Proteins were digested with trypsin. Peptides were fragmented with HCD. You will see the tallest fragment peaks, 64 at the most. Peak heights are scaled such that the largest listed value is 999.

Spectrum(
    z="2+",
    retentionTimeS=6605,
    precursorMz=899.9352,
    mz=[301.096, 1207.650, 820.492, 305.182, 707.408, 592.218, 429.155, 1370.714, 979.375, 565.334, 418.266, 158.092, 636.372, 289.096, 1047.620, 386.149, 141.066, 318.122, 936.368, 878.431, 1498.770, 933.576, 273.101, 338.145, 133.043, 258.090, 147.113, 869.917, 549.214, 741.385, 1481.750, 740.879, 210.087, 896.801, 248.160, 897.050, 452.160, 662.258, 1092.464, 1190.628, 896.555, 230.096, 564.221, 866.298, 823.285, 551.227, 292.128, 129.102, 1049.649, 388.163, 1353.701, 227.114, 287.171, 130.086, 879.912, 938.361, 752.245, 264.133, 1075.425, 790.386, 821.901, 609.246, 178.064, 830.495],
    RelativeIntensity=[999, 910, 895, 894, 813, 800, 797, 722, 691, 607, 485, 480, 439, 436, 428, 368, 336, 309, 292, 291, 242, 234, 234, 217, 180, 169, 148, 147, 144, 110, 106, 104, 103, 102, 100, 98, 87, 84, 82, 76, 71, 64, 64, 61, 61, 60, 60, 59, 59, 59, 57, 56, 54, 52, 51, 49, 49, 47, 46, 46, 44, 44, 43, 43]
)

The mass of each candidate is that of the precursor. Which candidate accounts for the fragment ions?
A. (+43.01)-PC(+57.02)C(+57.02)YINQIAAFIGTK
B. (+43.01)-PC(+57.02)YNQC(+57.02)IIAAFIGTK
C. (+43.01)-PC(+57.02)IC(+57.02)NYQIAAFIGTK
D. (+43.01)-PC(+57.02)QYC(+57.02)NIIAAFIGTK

Best fit: D

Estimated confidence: 0.99
Interpreted peaks: 147.113 is y1 +K, 248.160 is y2 +T, 305.182 is y3 +G, 418.266 is y4 +I, 565.334 is y5 +F, 636.372 is y6 +A, 707.408 is y7 +A, 820.492 is y8 +I, 933.576 is y9 +I, 1047.620 is y10 +N, 1207.650 is y11 +C(+57.02), 1370.714 is y12 +Y, 1498.770 is y13 +Q, 141.066 is b1 +(+43.01)-P, 301.096 is b2 +C(+57.02), 429.155 is b3 +Q, 592.218 is b4 +Y, 752.245 is b5 +C(+57.02), 866.298 is b6 +N, 979.375 is b7 +I, 1092.464 is b8 +I, 129.102 is y1-H2O, 130.086 is y1-NH3, 287.171 is y3-H2O, 1190.628 is y11-NH3, 1481.750 is y13-NH3, 740.879 is y13-H2O++, 1075.425 is b8-NH3, 273.101 is a2, 564.221 is a4, 264.133 is int QY-CO, 289.096 is int C(+57.02)Q, 292.128 is int QY, 388.163 is int C(+57.02)NI, 452.160 is int C(+57.02)QY, 551.227 is int YC(+57.02)NI, 133.043 is immonium C(cam), 741.385 is y13-H2O++ 13C